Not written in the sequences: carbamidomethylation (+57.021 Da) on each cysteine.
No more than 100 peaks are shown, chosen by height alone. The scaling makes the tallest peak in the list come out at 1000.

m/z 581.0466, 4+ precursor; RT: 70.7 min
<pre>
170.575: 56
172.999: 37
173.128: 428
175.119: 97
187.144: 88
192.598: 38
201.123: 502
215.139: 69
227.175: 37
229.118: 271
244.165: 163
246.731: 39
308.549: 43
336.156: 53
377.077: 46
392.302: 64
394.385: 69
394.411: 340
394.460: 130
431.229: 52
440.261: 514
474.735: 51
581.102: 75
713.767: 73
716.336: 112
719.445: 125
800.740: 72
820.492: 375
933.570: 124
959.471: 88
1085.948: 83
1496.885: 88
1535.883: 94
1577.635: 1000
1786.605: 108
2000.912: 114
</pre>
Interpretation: TVTDTGFTLLEALDKM(ox)EPPAR
Estimated confidence: 0.90
Also possible: none found
Mods: oxidation on M16
Chemical formula: C101H165N25O35S
Theoretical neutral mass: 2320.1621 Da
Precursor error: -2.1 ppm
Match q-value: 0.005
Precursor neutral mass: 2320.157 Da
Peak assignments: 173.128 a2, 175.119 y1, 201.123 b2, 440.261 y4, 716.336 y6, 959.471 y8

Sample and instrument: The sample under study is from Schistosoma mansoni. Conditions of this sample: material: esophageal fragment of adult worm; time: adult, 45 days after mouse infection. Enzymatic digestion was performed using trypsin. Mass spectrometer used: Q Exactive HF.